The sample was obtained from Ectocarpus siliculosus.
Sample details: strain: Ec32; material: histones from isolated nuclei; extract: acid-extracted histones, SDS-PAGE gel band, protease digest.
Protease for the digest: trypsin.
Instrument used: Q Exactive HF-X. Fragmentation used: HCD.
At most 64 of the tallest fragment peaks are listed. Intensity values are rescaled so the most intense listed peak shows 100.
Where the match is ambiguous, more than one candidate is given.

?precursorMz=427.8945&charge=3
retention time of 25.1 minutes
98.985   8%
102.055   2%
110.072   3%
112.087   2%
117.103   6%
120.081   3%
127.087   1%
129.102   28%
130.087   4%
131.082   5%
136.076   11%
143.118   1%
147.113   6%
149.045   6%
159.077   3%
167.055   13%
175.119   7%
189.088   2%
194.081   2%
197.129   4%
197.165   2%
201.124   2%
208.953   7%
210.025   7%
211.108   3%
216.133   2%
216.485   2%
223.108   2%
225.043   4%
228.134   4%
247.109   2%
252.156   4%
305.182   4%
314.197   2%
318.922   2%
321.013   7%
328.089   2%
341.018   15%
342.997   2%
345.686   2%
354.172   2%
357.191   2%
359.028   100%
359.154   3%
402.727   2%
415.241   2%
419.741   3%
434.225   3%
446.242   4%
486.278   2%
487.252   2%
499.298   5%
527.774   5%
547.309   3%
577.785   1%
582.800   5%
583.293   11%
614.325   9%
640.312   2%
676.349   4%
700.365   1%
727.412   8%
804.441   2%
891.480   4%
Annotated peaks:
147.113: y1
305.182: y3
434.225: y4
547.309: y5
676.349: y6
804.441: y7
402.727: y7 2+
891.480: y8
446.242: y8 2+
527.774: y9 2+
228.134: b2
129.102: y1-H2O
130.087: y1-NH3
582.800: y10-H2O 2+
583.293: y10-NH3 2+
211.108: b2-NH3
102.055: imm(E)
136.076: imm(Y)
Best candidate: VQYSKEIEGTK 0.99
PTMs: none | Formula: C56H92N14O20 | Theoretical neutral mass: 1280.6612 Da | Precursor error: +0.3 ppm | Intensity explained: 28% | Cleavages seen: 8 of 10 | From protein: 60S ribosomal protein L17 (Esi_0263_0041, D7FU31) | Residues: 2-12 | Species: Ectocarpus siliculosus